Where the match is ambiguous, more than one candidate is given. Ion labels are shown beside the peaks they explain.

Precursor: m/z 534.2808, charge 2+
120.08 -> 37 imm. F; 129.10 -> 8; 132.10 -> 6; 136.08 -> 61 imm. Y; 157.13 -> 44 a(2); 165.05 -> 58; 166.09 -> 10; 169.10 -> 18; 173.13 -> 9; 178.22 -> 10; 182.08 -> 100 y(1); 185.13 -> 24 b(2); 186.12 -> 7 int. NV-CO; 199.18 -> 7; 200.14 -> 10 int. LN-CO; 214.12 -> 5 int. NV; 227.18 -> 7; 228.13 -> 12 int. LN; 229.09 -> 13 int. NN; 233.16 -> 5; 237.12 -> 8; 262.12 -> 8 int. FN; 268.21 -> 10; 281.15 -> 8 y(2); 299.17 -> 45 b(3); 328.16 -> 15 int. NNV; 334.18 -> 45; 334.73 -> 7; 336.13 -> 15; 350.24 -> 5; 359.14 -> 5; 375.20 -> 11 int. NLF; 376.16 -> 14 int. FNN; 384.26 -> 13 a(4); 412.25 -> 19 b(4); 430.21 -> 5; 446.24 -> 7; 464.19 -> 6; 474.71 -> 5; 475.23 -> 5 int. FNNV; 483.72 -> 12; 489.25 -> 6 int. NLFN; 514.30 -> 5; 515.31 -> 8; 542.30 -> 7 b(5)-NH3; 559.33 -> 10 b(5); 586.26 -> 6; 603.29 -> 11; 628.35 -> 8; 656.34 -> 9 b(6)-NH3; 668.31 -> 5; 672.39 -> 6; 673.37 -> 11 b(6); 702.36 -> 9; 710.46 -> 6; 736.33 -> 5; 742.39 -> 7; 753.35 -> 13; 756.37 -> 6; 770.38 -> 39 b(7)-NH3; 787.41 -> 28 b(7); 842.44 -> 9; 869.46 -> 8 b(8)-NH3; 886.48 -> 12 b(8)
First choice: ALNLFNNVY
Posterior probability: 99%
Chemical formula: C50H74N12O14
Intensity explained: 61%
Bond coverage: 7 of 8
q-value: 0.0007
Protein: Clustered mitochondria protein homolog (CLUH, O75153)
Precursor neutral mass: 1066.547 Da
Stretches of unproven order: A1-L2

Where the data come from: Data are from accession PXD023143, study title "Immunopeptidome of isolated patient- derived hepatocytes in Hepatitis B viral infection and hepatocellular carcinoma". Sample source (organism): Homo sapiens. Conditions of this sample: extract: HLA-I bound peptides (immunoprecipitation). Keep in mind that nobody digested this sample with a protease before measuring it. The mass spectrometer used was Orbitrap Fusion Lumos, with HCD as the fragmentation method.